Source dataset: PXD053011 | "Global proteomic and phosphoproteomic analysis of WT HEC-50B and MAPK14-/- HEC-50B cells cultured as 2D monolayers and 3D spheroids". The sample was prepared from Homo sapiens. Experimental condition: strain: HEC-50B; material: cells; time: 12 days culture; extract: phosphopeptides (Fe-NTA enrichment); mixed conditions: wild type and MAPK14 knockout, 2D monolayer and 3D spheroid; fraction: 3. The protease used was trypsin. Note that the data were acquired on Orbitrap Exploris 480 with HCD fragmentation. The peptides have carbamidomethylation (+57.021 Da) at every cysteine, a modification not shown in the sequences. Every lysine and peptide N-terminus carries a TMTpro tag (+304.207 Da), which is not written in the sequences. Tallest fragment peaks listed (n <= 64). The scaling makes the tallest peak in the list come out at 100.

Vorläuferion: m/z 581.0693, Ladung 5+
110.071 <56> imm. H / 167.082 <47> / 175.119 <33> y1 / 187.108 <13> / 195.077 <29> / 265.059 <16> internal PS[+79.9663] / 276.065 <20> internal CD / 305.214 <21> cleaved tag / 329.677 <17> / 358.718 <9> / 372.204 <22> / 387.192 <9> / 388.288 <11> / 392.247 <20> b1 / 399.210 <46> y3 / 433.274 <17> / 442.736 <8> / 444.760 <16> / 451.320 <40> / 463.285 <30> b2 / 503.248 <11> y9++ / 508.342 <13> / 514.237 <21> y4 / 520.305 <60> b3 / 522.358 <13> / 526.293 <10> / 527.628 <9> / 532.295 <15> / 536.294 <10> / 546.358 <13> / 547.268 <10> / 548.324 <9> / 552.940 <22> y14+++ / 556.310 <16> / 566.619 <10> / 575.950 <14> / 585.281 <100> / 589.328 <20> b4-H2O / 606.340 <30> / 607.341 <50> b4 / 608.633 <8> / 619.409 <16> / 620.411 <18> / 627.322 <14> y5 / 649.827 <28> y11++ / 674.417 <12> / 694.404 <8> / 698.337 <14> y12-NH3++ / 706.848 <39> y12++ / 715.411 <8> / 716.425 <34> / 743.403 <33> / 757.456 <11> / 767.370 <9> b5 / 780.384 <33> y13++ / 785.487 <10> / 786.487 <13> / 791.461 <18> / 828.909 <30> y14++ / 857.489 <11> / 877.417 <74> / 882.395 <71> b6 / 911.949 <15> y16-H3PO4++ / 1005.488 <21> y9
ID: SAGSCDVPS[+79.9663]PFNHRPGSHLDSHR
Match confidence: 99%
Alternative assignments: nothing close
Formula: C112[13C]7H183N38[15N]2O41PS
Calculated mass: 2900.3098 Da
Precursor error: +0.1 ppm
Bonds covered: 15 of 22
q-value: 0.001
Precursor neutral mass: 2900.310 Da
Peptide ends: one end was not made by the enzyme
Stretches of unproven order: V7-S9, H13-R14, P15-H18, S21-H22